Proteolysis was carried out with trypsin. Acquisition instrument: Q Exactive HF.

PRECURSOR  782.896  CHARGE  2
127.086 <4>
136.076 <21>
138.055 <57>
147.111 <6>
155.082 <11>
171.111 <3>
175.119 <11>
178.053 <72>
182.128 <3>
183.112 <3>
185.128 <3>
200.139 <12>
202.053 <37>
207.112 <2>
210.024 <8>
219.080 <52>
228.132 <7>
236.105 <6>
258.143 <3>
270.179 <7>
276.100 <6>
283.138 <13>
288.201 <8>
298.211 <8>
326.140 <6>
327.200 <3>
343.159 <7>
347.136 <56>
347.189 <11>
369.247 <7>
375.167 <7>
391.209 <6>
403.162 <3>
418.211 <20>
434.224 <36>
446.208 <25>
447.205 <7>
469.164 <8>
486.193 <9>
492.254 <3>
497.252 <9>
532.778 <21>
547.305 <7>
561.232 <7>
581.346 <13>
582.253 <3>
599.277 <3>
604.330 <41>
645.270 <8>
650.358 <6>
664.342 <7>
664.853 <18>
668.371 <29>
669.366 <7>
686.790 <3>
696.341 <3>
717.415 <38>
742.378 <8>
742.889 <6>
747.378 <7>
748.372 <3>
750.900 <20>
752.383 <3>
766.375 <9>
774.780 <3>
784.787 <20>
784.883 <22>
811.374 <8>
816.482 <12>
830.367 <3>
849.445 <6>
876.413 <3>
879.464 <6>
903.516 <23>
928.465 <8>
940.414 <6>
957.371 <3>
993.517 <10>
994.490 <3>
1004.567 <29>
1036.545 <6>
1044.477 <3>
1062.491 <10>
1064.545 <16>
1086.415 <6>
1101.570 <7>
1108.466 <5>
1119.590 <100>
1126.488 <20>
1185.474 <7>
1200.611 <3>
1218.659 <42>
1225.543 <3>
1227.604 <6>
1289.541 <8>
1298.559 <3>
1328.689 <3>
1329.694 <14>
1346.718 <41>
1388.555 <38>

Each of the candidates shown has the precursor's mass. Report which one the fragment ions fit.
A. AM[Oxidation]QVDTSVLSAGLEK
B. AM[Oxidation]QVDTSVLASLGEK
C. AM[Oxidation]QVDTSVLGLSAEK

C - AM[Oxidation]QVDTSVLGLSAEK. The counts of b and y ions that match are 14 for A, 14 for B and 17 for C.

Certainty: firm
What each peak is:
* 147.111 = y1+
* 155.082 = b2-CH4SO+
* 171.111 = internal LG
* 200.139 = internal QV-CO
* 219.080 = b2+
* 228.132 = internal QV
* 258.143 = y2-H2O+
* 270.179 = internal VLG
* 276.100 = internal M[Oxidation]Q
* 283.138 = b3-CH4SO+
* 343.159 = internal QVD
* 347.136 = b3+
* 347.189 = y3+
* 375.167 = internal M[Oxidation]QV
* 418.211 = a4+
* 434.224 = y4+
* 446.208 = b4+
* 547.305 = y5+
* 561.232 = b5+
* 604.330 = y6+
* 664.853 = y13-H2O++
* 717.415 = y7+
* 747.378 = y14++
* 750.900 = precursor-CH4SO++
* 816.482 = y8+
* 830.367 = b8-H2O+
* 903.516 = y9+
* 1004.567 = y10+
* 1101.570 = y11-H2O+
* 1119.590 = y11+
* 1218.659 = y12+
* 1329.694 = y13-NH3+
* 1346.718 = y13+